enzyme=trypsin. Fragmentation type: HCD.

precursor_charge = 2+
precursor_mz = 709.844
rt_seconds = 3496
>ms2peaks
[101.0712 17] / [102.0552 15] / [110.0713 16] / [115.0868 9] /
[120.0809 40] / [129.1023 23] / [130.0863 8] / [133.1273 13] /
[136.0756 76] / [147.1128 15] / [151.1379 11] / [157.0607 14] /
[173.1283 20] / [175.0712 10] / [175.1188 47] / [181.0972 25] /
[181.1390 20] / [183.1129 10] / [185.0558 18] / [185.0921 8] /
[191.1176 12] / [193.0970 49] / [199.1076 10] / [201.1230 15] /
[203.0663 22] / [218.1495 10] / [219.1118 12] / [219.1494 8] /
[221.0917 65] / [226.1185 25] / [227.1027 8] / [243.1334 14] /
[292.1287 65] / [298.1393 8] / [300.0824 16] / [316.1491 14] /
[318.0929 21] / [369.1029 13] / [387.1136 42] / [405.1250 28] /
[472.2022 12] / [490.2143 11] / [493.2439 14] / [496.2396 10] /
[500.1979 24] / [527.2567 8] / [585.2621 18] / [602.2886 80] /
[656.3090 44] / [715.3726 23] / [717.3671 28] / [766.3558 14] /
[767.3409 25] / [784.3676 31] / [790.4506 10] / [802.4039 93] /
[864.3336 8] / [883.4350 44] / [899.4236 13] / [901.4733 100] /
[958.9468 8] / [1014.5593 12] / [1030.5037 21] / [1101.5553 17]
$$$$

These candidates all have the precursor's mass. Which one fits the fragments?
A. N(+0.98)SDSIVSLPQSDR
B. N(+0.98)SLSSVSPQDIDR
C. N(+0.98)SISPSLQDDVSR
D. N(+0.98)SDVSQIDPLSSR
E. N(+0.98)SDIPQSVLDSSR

N(+0.98)SDSIVSLPQSDR, option A. Number of matched b and y ions: 9 for A, 4 for B, 3 for C, 3 for D and 3 for E.

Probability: 99%
Identified fragments:
m/z 101.0712: immonium Q
m/z 175.0712: a2
m/z 175.1188: y1
m/z 185.0558: b2-H2O
m/z 203.0663: b2
m/z 298.1393: int DSI-H2O
m/z 300.0824: b3-H2O
m/z 316.1491: int DSI
m/z 318.0929: b3
m/z 387.1136: b4-H2O
m/z 405.1250: b4
m/z 500.1979: b5-H2O
m/z 585.2621: y5-NH3
m/z 602.2886: y5
m/z 715.3726: y6
m/z 802.4039: y7
m/z 901.4733: y8
m/z 1014.5593: y9